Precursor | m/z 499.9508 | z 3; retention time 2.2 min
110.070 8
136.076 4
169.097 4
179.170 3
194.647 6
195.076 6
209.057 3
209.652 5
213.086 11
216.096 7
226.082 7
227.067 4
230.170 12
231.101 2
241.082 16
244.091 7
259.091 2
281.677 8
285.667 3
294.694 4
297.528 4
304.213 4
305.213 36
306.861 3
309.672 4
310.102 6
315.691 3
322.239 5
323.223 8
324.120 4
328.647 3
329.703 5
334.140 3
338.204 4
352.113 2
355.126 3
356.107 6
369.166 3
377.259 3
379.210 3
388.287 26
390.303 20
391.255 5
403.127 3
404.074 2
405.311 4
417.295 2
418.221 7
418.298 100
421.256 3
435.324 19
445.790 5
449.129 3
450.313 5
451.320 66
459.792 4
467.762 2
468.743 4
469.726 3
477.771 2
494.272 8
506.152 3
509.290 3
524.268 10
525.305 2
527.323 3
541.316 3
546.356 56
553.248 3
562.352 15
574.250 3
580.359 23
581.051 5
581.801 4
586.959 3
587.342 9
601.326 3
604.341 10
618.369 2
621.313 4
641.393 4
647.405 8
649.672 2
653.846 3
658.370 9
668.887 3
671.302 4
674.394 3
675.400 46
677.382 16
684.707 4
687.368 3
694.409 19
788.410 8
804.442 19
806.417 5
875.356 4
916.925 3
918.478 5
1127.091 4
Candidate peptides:
* [+304.2071]-LQEENEK[+304.2071] (prob. 99%)
Formula: C52[13C]14H110N12[15N]4O22
Intensity explained: 58%
Cleavages seen: 6 of 6
Neutral mass: 1496.831 Da
Assigned peaks: 451.320 is y1 +K[+304.2071], 580.359 is y2 +E, 694.409 is y3 +N, 418.298 is b1 +[+304.2071]-L, 546.356 is b2 +Q, 675.400 is b3 +E, 804.442 is b4 +E, 918.478 is b5 +N, 562.352 is y2-H2O, 281.677 is y2-H2O++, 677.382 is y3-NH3, 806.417 is y4-NH3, 658.370 is b3-NH3, 390.303 is a1, 647.405 is a3, 494.272 is precursor-NH3+++, 216.096 is internal-EN-CO, 226.082 is internal-EN-H2O, 241.082 is internal-EE-H2O, 244.091 is internal-EN, 259.091 is internal-EE, 305.213 is intact tag

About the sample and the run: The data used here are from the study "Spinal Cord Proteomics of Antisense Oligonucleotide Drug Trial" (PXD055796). Species: Homo sapiens. The sample: run type: fraction series; material: spinal cord tissue; extract: high-pH reversed-phase peptide fraction; fraction: 54. Enzyme: trypsin. These are HCD spectra acquired on Orbitrap Astral.